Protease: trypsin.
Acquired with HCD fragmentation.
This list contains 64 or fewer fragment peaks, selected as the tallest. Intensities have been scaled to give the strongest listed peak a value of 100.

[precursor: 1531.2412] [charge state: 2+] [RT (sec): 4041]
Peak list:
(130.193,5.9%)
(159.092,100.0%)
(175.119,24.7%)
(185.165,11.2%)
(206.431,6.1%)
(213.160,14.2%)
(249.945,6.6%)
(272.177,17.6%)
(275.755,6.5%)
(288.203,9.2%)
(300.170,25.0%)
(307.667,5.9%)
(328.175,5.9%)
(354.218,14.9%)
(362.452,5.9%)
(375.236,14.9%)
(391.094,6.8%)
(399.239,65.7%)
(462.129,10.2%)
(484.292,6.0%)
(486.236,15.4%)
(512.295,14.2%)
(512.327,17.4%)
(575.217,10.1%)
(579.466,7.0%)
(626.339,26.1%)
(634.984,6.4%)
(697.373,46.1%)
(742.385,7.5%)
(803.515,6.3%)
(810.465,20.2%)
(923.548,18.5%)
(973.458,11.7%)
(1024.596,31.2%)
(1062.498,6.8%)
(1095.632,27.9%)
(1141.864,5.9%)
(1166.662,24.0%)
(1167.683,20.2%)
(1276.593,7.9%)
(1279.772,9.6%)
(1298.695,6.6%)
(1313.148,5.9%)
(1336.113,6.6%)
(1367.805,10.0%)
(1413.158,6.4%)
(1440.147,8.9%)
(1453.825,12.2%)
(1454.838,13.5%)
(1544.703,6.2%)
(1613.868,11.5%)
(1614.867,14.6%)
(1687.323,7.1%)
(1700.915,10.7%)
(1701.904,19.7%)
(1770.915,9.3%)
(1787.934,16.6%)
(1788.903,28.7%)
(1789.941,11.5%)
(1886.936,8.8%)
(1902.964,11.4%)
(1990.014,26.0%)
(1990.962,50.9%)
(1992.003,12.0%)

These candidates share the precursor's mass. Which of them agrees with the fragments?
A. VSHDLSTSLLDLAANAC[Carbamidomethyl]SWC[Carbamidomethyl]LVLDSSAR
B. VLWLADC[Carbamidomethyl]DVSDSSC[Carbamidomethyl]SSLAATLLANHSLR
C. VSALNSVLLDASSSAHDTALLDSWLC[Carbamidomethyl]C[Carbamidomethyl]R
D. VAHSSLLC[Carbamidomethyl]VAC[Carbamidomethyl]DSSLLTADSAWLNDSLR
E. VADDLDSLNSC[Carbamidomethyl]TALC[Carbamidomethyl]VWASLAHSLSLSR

VLWLADC[Carbamidomethyl]DVSDSSC[Carbamidomethyl]SSLAATLLANHSLR, candidate B. Matched b and y ion counts: 1 for A, 20 for B, 1 for C, 3 for D and 3 for E.

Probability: 99%
Ions assigned:
- imm. W, 159.092
- y1, 175.119
- a2, 185.165
- b2, 213.160
- int(LW-CO), 272.177
- y2, 288.203
- int(LW), 300.170
- y3, 375.236
- int(DC[Carbamidomethyl]D), 391.094
- b3, 399.239
- int(ADC[Carbamidomethyl]D), 462.129
- int(LWLA), 484.292
- int(WLAD), 486.236
- y4, 512.295
- b4, 512.327
- y5, 626.339
- y6, 697.373
- y7, 810.465
- y8, 923.548
- b8, 973.458
- y9, 1024.596
- y10, 1095.632
- y11, 1166.662
- y12, 1279.772
- y14, 1453.825
- y14 iso1, 1454.838
- y15, 1613.868
- y15 iso1, 1614.867
- y16, 1700.915
- y16 iso1, 1701.904
- y17-NH3, 1770.915
- y17, 1787.934
- y18, 1902.964
- y19, 1990.014